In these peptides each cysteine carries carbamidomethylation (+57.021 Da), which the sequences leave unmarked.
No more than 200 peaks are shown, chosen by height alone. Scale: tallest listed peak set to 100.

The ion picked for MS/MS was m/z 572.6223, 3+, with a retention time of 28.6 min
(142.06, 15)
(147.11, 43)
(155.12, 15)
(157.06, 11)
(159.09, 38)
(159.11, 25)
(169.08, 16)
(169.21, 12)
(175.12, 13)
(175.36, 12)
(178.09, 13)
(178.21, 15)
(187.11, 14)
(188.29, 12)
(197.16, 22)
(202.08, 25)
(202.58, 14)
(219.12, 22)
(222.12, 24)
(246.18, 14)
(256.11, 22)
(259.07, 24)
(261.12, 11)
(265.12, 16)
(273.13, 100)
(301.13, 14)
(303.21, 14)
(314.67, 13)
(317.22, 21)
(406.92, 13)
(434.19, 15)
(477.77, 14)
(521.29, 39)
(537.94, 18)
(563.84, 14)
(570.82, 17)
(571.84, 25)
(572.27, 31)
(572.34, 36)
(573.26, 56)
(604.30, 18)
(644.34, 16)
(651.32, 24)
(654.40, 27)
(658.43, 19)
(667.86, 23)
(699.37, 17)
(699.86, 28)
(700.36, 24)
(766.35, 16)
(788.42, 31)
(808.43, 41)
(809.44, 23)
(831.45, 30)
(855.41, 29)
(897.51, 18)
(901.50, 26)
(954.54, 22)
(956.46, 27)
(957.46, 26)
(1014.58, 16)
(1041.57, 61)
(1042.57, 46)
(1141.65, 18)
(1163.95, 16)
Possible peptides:
1. NWQM[+15.9949]VSGGSVHTVAVK (0.99)
Modifications: oxidation on M4
Monoisotopic mass: 1714.8461 Da
Error: -0.6 ppm
Intensity explained: 41%
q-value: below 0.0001
Explained peaks: 147.11 (y1); 246.18 (y2); 317.22 (y3); 159.11 (y3^2+); 654.40 (y6); 897.51 (y9); 954.54 (y10); 477.77 (y10^2+); 1041.57 (y11); 521.29 (y11^2+); 570.82 (y12^2+); 644.34 (y13^2+); 301.13 (b2); 699.37 (y14-H2O^2+); 699.86 (y14-NH3^2+); 273.13 (a2); 187.11 (int. VS); 202.08 (int. SGG); 159.09 (imm. W); 700.36 (y14-NH3^2+ isotope); 1042.57 (y11 isotope)

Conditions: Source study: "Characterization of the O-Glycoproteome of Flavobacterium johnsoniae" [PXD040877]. The sample was taken from Flavobacterium johnsoniae UW101. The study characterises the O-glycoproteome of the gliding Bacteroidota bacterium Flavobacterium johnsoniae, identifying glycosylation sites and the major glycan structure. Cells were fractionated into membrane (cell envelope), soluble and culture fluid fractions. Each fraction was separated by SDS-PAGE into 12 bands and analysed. Conditions of this sample: strain: UW101; extract: SDS-PAGE gel bands, trypsin digest. Digestion of the proteins employed trypsin. What were the spectra measured on? Orbitrap Fusion Lumos.